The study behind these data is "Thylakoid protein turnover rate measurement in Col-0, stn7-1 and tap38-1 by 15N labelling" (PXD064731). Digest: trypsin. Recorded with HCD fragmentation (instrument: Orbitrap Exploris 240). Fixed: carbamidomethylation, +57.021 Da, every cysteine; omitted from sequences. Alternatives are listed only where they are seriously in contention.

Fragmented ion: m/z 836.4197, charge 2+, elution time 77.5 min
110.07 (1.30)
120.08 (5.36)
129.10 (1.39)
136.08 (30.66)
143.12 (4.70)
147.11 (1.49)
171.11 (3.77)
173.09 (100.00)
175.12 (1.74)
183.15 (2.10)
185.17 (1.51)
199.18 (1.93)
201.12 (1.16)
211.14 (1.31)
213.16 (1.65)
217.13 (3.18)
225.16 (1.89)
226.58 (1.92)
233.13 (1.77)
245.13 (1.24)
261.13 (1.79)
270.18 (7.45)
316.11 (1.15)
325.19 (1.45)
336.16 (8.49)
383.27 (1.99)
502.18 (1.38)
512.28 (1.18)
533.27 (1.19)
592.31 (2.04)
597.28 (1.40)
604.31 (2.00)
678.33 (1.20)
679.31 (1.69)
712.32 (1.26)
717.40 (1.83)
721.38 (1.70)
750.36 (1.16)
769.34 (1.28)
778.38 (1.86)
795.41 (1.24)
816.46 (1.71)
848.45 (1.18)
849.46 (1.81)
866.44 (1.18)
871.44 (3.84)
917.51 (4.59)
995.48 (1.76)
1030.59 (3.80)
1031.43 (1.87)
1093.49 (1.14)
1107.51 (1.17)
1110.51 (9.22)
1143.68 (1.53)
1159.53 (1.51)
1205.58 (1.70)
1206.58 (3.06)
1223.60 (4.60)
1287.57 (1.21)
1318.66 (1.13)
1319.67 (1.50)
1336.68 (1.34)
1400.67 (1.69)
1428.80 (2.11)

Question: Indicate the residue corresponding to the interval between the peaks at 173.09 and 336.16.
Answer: Gap 163.07: tyrosine (Y), residue mass 163.06.

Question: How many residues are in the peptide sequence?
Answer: Its length is 17 residues.

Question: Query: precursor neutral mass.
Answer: That works out to 1670.825 Da: (m/z − 1.00728) × 2.

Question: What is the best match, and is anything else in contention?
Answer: VAGNGPLGEAEDLLYPG 99%

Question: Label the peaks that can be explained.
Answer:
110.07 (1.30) [?]
120.08 (5.36) [?]
129.10 (1.39) [?]
136.08 (30.66) [imm(Y)]
143.12 (4.70) [a2]
147.11 (1.49) [?]
171.11 (3.77) [b2]
173.09 (100.00) [y2]
175.12 (1.74) [?]
183.15 (2.10) [internal-PL-CO]
185.17 (1.51) [?]
199.18 (1.93) [?]
201.12 (1.16) [?]
211.14 (1.31) [internal-PL]
213.16 (1.65) [?]
217.13 (3.18) [?]
225.16 (1.89) [?]
226.58 (1.92) [?]
233.13 (1.77) [internal-YP-CO]
245.13 (1.24) [?]
261.13 (1.79) [internal-YP]
270.18 (7.45) [?]
316.11 (1.15) [internal-AED]
325.19 (1.45) [internal-GPLG]
336.16 (8.49) [y3]
383.27 (1.99) [?]
502.18 (1.38) [?]
512.28 (1.18) [?]
533.27 (1.19) [?]
592.31 (2.04) [b7-NH3]
597.28 (1.40) [?]
604.31 (2.00) [?]
678.33 (1.20) [?]
679.31 (1.69) [?]
712.32 (1.26) [?]
717.40 (1.83) [?]
721.38 (1.70) [?]
750.36 (1.16) [?]
769.34 (1.28) [?]
778.38 (1.86) [b9-NH3]
795.41 (1.24) [b9]
816.46 (1.71) [?]
848.45 (1.18) [?]
849.46 (1.81) [?]
866.44 (1.18) [b10]
871.44 (3.84) [?]
917.51 (4.59) [?]
995.48 (1.76) [b11]
1030.59 (3.80) [?]
1031.43 (1.87) [?]
1093.49 (1.14) [b12-NH3]
1107.51 (1.17) [?]
1110.51 (9.22) [b12]
1143.68 (1.53) [?]
1159.53 (1.51) [?]
1205.58 (1.70) [b13-H2O]
1206.58 (3.06) [?]
1223.60 (4.60) [b13]
1287.57 (1.21) [?]
1318.66 (1.13) [b14-H2O]
1319.67 (1.50) [b14-H2O+i]
1336.68 (1.34) [b14]
1400.67 (1.69) [?]
1428.80 (2.11) [?]

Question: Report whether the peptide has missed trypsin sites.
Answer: No missed cleavages.

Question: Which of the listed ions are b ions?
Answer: b2, b9, b10, b11, b12, b13 and b14.